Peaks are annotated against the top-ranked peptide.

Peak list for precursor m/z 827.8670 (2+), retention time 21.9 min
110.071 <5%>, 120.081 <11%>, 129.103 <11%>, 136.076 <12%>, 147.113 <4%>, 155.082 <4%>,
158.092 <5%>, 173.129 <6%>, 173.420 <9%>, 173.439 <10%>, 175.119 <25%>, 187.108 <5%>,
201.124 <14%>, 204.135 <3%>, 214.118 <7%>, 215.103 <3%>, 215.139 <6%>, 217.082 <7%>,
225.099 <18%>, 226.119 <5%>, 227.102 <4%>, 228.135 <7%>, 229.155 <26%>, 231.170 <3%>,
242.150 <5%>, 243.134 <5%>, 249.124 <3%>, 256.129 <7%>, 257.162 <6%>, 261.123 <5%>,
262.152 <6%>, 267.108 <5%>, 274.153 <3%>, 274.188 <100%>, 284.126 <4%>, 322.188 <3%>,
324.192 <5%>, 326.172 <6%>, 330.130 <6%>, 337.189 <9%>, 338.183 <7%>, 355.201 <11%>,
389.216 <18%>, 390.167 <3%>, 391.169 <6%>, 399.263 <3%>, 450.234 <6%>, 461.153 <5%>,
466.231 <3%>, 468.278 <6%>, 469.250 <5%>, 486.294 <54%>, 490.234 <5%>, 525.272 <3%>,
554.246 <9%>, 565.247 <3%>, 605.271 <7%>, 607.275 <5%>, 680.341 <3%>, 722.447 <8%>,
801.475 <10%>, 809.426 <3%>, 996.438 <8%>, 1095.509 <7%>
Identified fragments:
| m/z | ion |
|---|---|
| 120.081 | immonium F |
| 158.092 | y1-NH3 |
| 175.119 | y1 |
| 217.082 | b2 |
| 262.152 | y2 |
| 461.153 | b4 |
| 680.341 | y6 |
| 996.438 | y9 |
| 1095.509 | y10 |
Top hit: TDEDVVSNDFVGDSR
Match confidence: 75%
Neutral mass: 1653.719 Da

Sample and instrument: The analysed material came from Arabidopsis thaliana. Sample details: strain: T87 cell line; material: cultured cells; genotype: stably expressing 3xFLAG-10xHis-NRPE1 and GFP; extract: anti-FLAG affinity purified Pol V complex; medium: JPL3 medium. Proteins were subjected to digestion with trypsin. How were the spectra acquired? On Q Exactive, using HCD.